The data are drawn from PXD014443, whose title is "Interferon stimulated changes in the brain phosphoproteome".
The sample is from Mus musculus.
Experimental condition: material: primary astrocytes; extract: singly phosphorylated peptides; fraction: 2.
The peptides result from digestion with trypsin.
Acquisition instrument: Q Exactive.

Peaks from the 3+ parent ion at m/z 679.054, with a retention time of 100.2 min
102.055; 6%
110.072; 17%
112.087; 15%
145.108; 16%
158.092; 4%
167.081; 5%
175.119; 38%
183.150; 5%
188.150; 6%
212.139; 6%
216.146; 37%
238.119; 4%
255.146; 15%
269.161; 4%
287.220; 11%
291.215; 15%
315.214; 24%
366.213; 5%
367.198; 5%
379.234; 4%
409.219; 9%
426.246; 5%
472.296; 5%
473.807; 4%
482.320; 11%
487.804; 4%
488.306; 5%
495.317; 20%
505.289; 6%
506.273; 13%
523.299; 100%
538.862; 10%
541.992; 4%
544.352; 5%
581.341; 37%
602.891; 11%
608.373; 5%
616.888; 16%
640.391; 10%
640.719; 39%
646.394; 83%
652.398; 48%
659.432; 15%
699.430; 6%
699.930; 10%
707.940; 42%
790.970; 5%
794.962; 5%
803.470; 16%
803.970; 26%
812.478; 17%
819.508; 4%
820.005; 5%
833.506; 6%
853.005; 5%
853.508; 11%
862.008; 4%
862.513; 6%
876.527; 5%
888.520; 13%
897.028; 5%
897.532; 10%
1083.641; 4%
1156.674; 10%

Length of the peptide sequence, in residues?
17 residues.

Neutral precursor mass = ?
A neutral mass of 2034.140 Da follows from (m/z − 1.00728) × 3.

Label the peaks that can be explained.
175.119 [y1] | 426.246 [y4] | 523.299 [y5] | 216.146 [b1] | 315.214 [b2] | 616.888 [b10++] | 158.092 [y1-NH3] | 255.146 [y2-NH3] | 409.219 [y4-NH3] | 506.273 [y5-NH3] | 1156.674 [y11-H3PO4] | 487.804 [b8-NH3++] | 544.352 [b9-NH3++] | 707.940 [b12-H3PO4++] | 833.506 [b15-H3PO4++] | 188.150 [a1] | 287.220 [a2] | 646.394 [precursor-H3PO4+++] | 112.087 [imm. R-NH3] | 145.108 [tag ion]

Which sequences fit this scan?
(+144.10)-AVPGRRPILQLS(+79.97)PPGPR
Confidence: secure

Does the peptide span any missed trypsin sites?
Yes, 1; the enzyme did not cut after R5.